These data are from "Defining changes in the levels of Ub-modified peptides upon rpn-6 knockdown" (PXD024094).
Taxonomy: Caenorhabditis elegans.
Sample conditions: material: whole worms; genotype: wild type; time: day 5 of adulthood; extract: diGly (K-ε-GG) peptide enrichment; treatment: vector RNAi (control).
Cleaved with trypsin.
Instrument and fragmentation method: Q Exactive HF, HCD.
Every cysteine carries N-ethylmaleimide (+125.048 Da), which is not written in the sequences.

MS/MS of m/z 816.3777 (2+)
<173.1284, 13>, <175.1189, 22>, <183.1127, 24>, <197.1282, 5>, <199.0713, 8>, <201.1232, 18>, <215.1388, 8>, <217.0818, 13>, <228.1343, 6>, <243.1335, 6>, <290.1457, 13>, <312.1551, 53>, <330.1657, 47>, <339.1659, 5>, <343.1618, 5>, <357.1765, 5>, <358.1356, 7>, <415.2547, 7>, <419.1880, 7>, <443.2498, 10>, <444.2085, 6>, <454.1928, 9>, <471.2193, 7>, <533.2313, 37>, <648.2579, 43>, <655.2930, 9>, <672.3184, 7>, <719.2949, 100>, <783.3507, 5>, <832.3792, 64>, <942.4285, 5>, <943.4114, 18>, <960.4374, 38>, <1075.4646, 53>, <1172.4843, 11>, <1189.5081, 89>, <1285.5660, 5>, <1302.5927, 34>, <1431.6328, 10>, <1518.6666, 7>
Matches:
  LSELNDQLADNEDR [99%]
Mods: none
Monoisotopic mass: 1630.7435 Da
Precursor mass error: -1.6 ppm
Bonds covered: 13 of 13
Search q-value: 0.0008
Taxon: Caenorhabditis elegans
Neutral mass: 1630.741 Da
Peptide ends: one end was not made by the enzyme
Ions assigned: 173.1284 (a2), 175.1189 (y1), 183.1127 (b2-H2O), 199.0713 (internal SE-H2O), 201.1232 (b2), 215.1388 (internal EL-CO), 217.0818 (internal SE), 228.1343 (internal LN), 243.1335 (internal EL), 290.1457 (y2), 312.1551 (b3-H2O), 330.1657 (b3), 339.1659 (internal ELN-H2O), 343.1618 (internal LND), 357.1765 (internal ELN), 358.1356 (internal NDQ), 415.2547 (a4), 419.1880 (y3), 443.2498 (b4), 444.2085 (internal SELN), 471.2193 (internal LNDQ), 533.2313 (y4), 648.2579 (y5), 655.2930 (b6-NH3), 672.3184 (b6), 719.2949 (y6), 783.3507 (b7-NH3), 832.3792 (y7), 942.4285 (y8-H2O), 943.4114 (y8-NH3), 960.4374 (y8), 1075.4646 (y9), 1172.4843 (y10-NH3), 1189.5081 (y10), 1285.5660 (y11-NH3), 1302.5927 (y11), 1431.6328 (y12), 1518.6666 (y13)